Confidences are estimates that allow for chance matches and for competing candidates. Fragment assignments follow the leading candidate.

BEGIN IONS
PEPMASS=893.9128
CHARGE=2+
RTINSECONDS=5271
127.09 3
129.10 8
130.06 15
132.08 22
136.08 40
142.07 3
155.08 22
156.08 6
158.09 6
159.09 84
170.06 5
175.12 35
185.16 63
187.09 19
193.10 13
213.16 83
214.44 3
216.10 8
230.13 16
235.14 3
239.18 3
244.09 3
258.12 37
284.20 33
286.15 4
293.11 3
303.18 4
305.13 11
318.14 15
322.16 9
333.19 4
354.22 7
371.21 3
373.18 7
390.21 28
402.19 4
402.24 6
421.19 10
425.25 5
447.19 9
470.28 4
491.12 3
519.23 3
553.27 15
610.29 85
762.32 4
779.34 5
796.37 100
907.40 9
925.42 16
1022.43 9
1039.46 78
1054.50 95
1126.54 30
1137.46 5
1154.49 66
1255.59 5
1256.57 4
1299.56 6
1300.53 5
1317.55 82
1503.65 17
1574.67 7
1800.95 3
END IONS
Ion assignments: Imm-Y (136.08), y1-NH3 (158.09), Imm-W (159.09), y1 (175.12), a2 (185.16), b2 (213.16), int SQ (216.10), int AW-CO (230.13), int NE (244.09), int AW (258.12), b3 (284.20), y2-NH3 (286.15), y2 (303.18), int LAW (371.21), y3-NH3 (373.18), y3 (390.21), int AWY (421.19), b4 (470.28), y4 (553.27), y5 (610.29), y6-NH3 (779.34), y6 (796.37), y7-H2O (907.40), y7 (925.42), y8-NH3 (1022.43), y8 (1039.46), y9-NH3 (1137.46), y9 (1154.49), y10-NH3 (1300.53), y10 (1317.55), y12 (1574.67)
Possible peptides:
#1 VLAWYDNEWGYSQR	99%
Calculated mass: 1785.8111 Da
Intensity explained: 72%
Cleavages seen: 12 of 13
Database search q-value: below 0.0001
Protein's organism: Priestia megaterium
Neutral mass: 1785.811 Da

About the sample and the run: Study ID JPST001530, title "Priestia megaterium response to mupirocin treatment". organism=Priestia megaterium NBRC 15308 = ATCC 14581. Experimental condition: strain: NBRC 15308 (ATCC 14581). The protease used was trypsin. Acquired on Q Exactive.